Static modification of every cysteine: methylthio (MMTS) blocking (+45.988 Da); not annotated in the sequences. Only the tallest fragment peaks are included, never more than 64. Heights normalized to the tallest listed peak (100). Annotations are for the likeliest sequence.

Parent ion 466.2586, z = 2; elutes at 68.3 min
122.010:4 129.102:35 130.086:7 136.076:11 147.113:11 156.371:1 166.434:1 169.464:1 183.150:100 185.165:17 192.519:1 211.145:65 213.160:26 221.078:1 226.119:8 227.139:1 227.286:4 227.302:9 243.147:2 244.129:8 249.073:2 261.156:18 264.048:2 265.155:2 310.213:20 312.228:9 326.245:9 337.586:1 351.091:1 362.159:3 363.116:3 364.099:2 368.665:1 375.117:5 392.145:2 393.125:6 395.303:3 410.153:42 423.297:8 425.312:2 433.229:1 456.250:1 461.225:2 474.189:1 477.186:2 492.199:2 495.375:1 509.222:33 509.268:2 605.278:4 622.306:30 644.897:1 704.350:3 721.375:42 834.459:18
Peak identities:
147.113 y1
261.156 y2
410.153 y3
509.222 y4
622.306 y5
721.375 y6
834.459 y7
211.145 b2
310.213 b3
423.297 b4
129.102 y1-H2O
130.086 y1-NH3
243.147 y2-H2O
244.129 y2-NH3
392.145 y3-H2O
393.125 y3-NH3
492.199 y4-NH3
605.278 y5-NH3
704.350 y6-NH3
183.150 a2
395.303 a4
185.165 int. LV-CO
213.160 int. LV
221.078 int. VC-CO
249.073 int. VC
264.048 int. CN
312.228 int. VIV
326.245 int. LVI
362.159 int. IVC
363.116 int. VCN
425.312 int. LVIV
461.225 int. VIVC
Top hit: PLVIVCNK, probability 0.99
Error: -0.5 ppm
Share of listed intensity explained: 89%
Bond coverage: 7 of 7

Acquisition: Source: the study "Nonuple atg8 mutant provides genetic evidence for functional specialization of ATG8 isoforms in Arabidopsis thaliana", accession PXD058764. Organism: Arabidopsis thaliana. Sample details: strain: Col-0; material: seedlings, 7-day-old; extract: streptavidin pull-down of biotinylated proteins, on-bead trypsin digest. The peptides come from proteins digested with trypsin. Instrument: Orbitrap Exploris 480 (fragmentation by HCD).